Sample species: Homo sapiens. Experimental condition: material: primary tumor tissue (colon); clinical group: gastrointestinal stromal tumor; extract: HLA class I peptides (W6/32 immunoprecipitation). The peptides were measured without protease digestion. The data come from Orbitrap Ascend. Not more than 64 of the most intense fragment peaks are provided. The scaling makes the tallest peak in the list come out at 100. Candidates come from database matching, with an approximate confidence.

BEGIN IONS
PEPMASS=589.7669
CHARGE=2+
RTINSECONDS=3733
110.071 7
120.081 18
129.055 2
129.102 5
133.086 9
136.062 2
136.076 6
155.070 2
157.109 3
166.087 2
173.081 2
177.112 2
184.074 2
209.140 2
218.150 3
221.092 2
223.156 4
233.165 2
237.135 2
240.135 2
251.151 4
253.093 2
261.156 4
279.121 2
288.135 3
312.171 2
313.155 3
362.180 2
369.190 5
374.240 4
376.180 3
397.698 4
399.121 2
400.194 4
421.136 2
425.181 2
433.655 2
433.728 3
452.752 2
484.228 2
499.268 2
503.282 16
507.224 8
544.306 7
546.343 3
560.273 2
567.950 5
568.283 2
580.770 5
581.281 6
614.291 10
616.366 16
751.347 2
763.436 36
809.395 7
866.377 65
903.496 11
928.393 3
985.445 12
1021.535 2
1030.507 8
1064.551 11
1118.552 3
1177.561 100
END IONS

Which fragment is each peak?
y1 (166.087), y2 (313.155), b3 (400.194), b4 (499.268), b5 (614.291), b6 (751.347), b6(2+) (376.180), b7 (866.377), b8(2+) (507.224), b7-NH3(2+) (425.181), immonium H (110.071), immonium F (120.081)

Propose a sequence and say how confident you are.
RQDVDHDFF (99%)

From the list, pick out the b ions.
b3, b4, b5, b6, b7 and b8.

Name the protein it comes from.
Hephaestin (HEPH, Q9BQS7), residues 219 to 227.

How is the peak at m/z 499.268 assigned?
The peak at m/z 499.268 is assigned to b4, which represents the first 4 residues (RQDV), charge 1+.

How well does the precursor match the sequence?
Calc. m/z 589.7649, error +3.4 ppm.